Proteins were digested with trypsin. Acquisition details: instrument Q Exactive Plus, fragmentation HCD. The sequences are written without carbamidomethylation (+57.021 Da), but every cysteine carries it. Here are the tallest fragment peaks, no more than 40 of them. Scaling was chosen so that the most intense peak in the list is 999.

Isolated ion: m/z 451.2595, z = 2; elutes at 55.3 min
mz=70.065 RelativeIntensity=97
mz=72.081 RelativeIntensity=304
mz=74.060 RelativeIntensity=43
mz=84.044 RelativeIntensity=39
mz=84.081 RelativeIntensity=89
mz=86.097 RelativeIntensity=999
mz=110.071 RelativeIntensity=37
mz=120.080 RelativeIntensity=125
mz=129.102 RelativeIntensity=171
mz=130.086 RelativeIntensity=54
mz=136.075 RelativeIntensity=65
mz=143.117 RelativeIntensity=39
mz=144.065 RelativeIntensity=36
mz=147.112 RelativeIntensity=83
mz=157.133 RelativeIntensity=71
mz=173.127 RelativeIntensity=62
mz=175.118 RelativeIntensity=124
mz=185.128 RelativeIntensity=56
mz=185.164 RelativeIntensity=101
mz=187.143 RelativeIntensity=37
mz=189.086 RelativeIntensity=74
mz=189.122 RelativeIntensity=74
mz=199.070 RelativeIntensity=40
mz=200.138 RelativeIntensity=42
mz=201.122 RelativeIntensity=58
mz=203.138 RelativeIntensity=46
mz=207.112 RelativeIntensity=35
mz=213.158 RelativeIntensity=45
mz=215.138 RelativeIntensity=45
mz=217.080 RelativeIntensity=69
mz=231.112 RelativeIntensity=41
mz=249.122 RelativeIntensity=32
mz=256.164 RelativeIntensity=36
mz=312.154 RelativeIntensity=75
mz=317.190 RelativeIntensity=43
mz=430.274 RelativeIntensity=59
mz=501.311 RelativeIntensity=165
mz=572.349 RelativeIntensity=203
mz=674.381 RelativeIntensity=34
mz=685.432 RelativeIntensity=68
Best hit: N(+0.98)TLAAIAAR
Certainty: confident
Modified residues: deamidation on N1; Theoretical neutral mass: 900.5029 Da; Error: +1.7 ppm; Explained intensity: 56%; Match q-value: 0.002; Precursor neutral mass: 900.504 Da
Assignments: Imm-T (74.060), Imm-L/I (86.097), int. LA-CO (157.133), y1 (175.118), int. LA (185.128), int. TL-CO (187.143), a2 (189.086), b2-H2O (199.070), int. TL (215.138), b2 (217.080), int. LAA (256.164), b3-H2O (312.154), y3 (317.190), y4 (430.274), y5 (501.311), y6 (572.349), y7 (685.432)